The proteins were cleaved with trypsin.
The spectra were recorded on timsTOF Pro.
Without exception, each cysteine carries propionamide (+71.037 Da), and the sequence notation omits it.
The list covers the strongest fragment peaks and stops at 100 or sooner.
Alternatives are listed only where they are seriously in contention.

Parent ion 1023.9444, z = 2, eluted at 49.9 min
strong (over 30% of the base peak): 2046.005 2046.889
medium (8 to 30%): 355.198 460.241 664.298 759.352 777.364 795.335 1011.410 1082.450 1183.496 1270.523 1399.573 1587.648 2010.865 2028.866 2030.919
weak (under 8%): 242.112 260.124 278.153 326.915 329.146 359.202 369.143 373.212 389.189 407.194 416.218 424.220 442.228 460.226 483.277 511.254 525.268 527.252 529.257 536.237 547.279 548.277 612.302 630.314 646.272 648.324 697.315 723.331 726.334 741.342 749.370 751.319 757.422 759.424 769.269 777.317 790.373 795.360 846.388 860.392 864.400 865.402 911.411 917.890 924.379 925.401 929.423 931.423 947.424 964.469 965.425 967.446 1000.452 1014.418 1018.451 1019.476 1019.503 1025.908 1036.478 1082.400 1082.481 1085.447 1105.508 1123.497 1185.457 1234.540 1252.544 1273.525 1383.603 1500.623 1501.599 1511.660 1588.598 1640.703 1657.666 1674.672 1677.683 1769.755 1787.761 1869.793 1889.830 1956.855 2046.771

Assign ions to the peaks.
y2 +MK 278.153 | y3 +E 407.194 | y4 +E 536.237 | y5 +Q 664.298 | y6 +M 795.335 | y7 +E 924.379 | y8 +S 1011.410 | y9 +A 1082.450 | y10 +T 1183.496 | y11 +S 1270.523 | y12 +E 1399.573 | y13 +T 1500.623 | y14 +S 1587.648 | y15 +S 1674.672 | y16 +L 1787.761 | b3 +SAT 260.124 | b4 +L 373.212 | b5 +S 460.241 | b6 +S 547.279 | b7 +T 648.324 | b8 +E 777.364 | b9 +S 864.400 | b10 +T 965.425 | b11 +A 1036.478 | b12 +S 1123.497 | b13 +E 1252.544 | b14 +M 1383.603 | b15 +Q 1511.660 | b16 +E 1640.703 | b17 +E 1769.755 | y3-18 389.189 | y6-18 777.317 | y15-17 1657.666 | b3-18 242.112 | b4-18 355.198 | b5-18 442.228 | b6-18 529.257 | b7-18 630.314 | b8-18 759.352 | b9-18 846.388 | b10-18 947.424 | b11-18 1018.451 | b12-18 1105.508 | b13-18 1234.540 | a8 749.370 | precursor 2046.889

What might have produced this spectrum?
SATLSSTESTASEMQEEMK, probability 0.99

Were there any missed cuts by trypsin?
None present.

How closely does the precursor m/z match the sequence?
Calculated m/z 1023.9457 implies an error of -1.3 ppm.

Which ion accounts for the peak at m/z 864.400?
m/z 864.400, ion b9, the first 9 residues (SATLSSTES), charge 1+.

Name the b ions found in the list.
b3, b4, b5, b6, b7, b8, b9, b10, b11, b12, b13, b14, b15, b16 and b17.